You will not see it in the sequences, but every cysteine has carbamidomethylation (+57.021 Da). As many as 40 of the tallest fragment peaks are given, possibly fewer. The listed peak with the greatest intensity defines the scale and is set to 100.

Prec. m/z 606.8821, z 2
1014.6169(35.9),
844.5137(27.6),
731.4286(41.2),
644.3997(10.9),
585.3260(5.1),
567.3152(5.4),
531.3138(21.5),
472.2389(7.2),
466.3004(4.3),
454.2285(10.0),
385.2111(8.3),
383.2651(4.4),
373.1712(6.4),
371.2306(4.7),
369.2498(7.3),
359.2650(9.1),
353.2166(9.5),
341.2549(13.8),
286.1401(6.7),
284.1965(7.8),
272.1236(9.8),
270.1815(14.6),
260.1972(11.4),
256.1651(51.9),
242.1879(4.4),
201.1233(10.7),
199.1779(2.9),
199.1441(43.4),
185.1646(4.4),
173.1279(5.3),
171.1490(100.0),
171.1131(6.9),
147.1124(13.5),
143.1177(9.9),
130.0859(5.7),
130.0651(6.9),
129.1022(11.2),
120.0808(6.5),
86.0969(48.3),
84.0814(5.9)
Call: VVGLISIGDVLK (prob. 0.99)
PTMs: none
Chemical formula: C56H101N13O16
Matched intensity: 90%
Bonds covered: 9 of 11
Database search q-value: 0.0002
Ion assignments:
1014.6169(35.9) <y10>,
844.5137(27.6) <y8>,
731.4286(41.2) <y7>,
644.3997(10.9) <y6>,
585.3260(5.1) <none>,
567.3152(5.4) <none>,
531.3138(21.5) <y5>,
472.2389(7.2) <none>,
466.3004(4.3) <none>,
454.2285(10.0) <none>,
385.2111(8.3) <int IGDV>,
383.2651(4.4) <int VGLI>,
373.1712(6.4) <int SIGD>,
371.2306(4.7) <int GLIS>,
369.2498(7.3) <b4>,
359.2650(9.1) <y3>,
353.2166(9.5) <none>,
341.2549(13.8) <y3-H2O>,
286.1401(6.7) <int IGD>,
284.1965(7.8) <int GLI>,
272.1236(9.8) <int GDV>,
270.1815(14.6) <int VGL>,
260.1972(11.4) <y2>,
256.1651(51.9) <b3>,
242.1879(4.4) <y2-H2O>,
201.1233(10.7) <int IS>,
199.1779(2.9) <none>,
199.1441(43.4) <b2>,
185.1646(4.4) <none>,
173.1279(5.3) <int IS-CO>,
171.1490(100.0) <a2>,
171.1131(6.9) <int GL>,
147.1124(13.5) <y1>,
143.1177(9.9) <int GL-CO>,
130.0859(5.7) <y1-NH3>,
130.0651(6.9) <none>,
129.1022(11.2) <y1-H2O>,
120.0808(6.5) <none>,
86.0969(48.3) <imm L/I>,
84.0814(5.9) <imm K-NH3>

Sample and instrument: Sample origin: Hyphomicrobium sp. MC8b. Sample details: strain: MC8b; material: cells; medium: mineral minimal medium; time: exponential phase; genome: PRJEB40967. The protein sample was treated with trypsin for digestion. Run on Q Exactive HF.